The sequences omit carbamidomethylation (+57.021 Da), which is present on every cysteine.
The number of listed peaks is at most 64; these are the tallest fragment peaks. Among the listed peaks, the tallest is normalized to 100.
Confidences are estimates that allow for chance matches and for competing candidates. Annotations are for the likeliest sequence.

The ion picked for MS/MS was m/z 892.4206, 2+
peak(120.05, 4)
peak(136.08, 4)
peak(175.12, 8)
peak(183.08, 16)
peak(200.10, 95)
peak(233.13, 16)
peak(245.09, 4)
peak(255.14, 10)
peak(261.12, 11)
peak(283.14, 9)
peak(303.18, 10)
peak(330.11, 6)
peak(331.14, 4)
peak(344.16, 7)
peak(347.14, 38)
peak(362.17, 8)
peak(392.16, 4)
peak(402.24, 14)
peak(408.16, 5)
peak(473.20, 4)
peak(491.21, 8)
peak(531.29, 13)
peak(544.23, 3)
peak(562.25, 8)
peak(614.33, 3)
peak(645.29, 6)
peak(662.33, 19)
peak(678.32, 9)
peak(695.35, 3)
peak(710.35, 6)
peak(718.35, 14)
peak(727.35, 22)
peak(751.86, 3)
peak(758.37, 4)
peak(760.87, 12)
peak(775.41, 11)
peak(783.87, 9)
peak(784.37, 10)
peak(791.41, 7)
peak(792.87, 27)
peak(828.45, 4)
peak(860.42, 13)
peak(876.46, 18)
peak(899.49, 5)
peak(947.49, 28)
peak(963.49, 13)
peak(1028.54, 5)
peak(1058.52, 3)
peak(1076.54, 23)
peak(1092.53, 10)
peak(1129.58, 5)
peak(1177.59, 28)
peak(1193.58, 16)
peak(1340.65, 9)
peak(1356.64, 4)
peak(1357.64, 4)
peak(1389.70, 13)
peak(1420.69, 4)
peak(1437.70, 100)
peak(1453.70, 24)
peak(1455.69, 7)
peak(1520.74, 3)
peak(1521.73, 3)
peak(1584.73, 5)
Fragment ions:
* 175.12 = y1
* 303.18 = y2
* 402.24 = y3
* 531.29 = y4
* 662.33 = y5
* 775.41 = y6
* 876.46 = y7
* 947.49 = y8
* 1076.54 = y9
* 1177.59 = y10
* 1340.65 = y11
* 1437.70 = y12
* 1584.73 = y13
* 792.87 = y13^2+
* 200.10 = b2
* 347.14 = b3
* 1058.52 = y9-H2O
* 710.35 = y12-H2O^2+
* 1520.74 = y13-CH4SO
* 760.87 = y13-CH4SO^2+
* 783.87 = y13-H2O^2+
* 183.08 = b2-NH3
* 283.14 = b3-CH4SO
* 330.11 = b3-NH3
* 860.42 = precursor-CH4SO^2+
* 233.13 = int. PY-CO
* 245.09 = int. M[Oxidation]P
* 261.12 = int. PY
* 344.16 = int. PYT-H2O
* 362.17 = int. PYT
* 408.16 = int. M[Oxidation]PY
* 491.21 = int. PYTE
* 562.25 = int. PYTEA
* 136.08 = Y immonium
* 784.37 = y13-H2O^2+ M+1
Sequence: AQM[Oxidation]PYTEATIMEVQR (0.99)
Modifications: oxidation on M3
Elemental formula: C75H122N20O26S2
Monoisotopic mass: 1782.8281 Da
Precursor mass error: -0.8 ppm
Explained intensity: 74%
Source protein: Cytochrome P450 2U1 (CYP2U1, Q7Z449)
Residues: 398-412
Taxon: Homo sapiens
Observed mass: 1782.827 Da
Residues the ladder does not order: A1-Q2

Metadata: Sample origin: Homo sapiens. The proteins underwent trypsin digestion. Fragmentation method: HCD.